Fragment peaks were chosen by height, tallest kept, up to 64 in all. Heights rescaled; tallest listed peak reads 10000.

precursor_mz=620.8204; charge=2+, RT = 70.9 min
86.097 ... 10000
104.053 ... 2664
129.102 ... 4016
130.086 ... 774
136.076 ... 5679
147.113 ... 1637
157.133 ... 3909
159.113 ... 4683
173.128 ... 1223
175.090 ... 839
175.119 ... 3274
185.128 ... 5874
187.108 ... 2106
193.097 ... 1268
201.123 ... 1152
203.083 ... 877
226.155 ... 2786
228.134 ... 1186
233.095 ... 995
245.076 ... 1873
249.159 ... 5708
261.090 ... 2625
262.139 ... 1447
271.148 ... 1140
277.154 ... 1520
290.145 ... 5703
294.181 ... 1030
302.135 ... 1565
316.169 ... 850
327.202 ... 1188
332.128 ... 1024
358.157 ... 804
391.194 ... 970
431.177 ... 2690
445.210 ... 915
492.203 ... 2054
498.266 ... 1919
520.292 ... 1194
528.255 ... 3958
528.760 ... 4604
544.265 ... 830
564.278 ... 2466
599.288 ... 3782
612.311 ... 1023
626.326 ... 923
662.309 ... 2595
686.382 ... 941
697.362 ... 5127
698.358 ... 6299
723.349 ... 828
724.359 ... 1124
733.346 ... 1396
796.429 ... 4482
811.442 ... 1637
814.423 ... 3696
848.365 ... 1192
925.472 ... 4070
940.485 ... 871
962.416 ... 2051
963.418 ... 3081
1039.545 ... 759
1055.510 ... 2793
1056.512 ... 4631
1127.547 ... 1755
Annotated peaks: 147.113 -> y_1, 262.139 -> y_2, 498.266 -> y_4, 626.326 -> y_5, 697.362 -> y_6, 796.429 -> y_7, 925.472 -> y_8, 1056.512 -> y_9, 528.760 -> y_9++, 1127.547 -> y_10, 564.278 -> y_10++, 185.128 -> b_2, 316.169 -> b_3, 445.210 -> b_4, 129.102 -> y_1-H2O, 130.086 -> y_1-NH3, 157.133 -> a_2, 612.311 -> precursor-NH3++, 332.128 -> int. AME, 86.097 -> imm L/I, 104.053 -> imm M
Candidates, best first: {"IAMEVAQHVDK": 0.99}
Modifications: none
Molecular formula: C53H89N15O17S
Precursor error: -1.5 ppm
Cleavages seen: 9 of 10
Stretches of unproven order: H8-V9
Probable co-eluting peptide: SVDEIVAHTDR (2+, m/z 621.31): 175.119 -> y_1, 187.108 -> b_2, 290.145 -> y_2, 302.135 -> b_3, 391.194 -> y_3, 431.177 -> b_4, 528.255 -> y_4, 599.288 -> y_5, 698.358 -> y_6, 811.442 -> y_7, 940.485 -> y_8, 1055.510 -> y_9

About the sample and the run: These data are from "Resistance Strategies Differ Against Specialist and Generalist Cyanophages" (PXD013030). The proteins were cleaved with trypsin. The instrument in this experiment was Q Exactive; ions were fragmented by HCD.